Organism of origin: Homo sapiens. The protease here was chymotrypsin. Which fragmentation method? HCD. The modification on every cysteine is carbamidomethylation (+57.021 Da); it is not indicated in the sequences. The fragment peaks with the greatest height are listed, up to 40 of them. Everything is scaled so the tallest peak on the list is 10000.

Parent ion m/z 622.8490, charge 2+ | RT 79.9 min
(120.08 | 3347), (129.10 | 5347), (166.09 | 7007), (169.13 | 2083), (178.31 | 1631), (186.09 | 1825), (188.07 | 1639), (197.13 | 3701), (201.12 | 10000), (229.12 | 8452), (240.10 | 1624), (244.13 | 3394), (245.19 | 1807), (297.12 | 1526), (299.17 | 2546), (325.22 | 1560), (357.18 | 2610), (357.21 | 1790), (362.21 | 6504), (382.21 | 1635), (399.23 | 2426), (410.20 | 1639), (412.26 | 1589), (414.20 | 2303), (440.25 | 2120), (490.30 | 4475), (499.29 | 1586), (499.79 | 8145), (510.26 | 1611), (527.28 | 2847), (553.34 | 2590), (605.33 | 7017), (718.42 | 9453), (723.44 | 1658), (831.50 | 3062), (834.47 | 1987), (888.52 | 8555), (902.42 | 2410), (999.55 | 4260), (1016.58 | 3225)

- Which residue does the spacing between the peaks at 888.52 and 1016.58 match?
  Spacing 128.06 -> glutamine (Q), residue mass 128.06.

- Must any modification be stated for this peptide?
  No modifications to list.

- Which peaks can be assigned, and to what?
  166.09 is y1, 362.21 is y3, 490.30 is y4, 605.33 is y5, 718.42 is y6, 831.50 is y7, 888.52 is y8, 1016.58 is y9, 229.12 is b2, 357.18 is b3, 414.20 is b4, 527.28 is b5, 999.55 is y9-NH3, 499.79 is y9-H2O++, 510.26 is b5-NH3, 201.12 is a2, 499.29 is a5, 169.13 is PV-CO internal, 186.09 is QG internal, 197.13 is PV internal, 244.13 is DK internal, 299.17 is QGL internal, 325.22 is KPV internal, 357.21 is LDK internal, 399.23 is GLLD internal, 412.26 is QGLL internal, 440.25 is DKPV internal, 120.08 is imm F

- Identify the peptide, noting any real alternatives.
  VEQGLLDKPVF
Chance of being right: 0.99

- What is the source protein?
  Napsin-A (NAPSA, O96009), residues 207 to 217.

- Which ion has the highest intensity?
  The peak at m/z 201.12 is the ion a2, which here means the first 2 residues (VE), charge 1+, minus CO.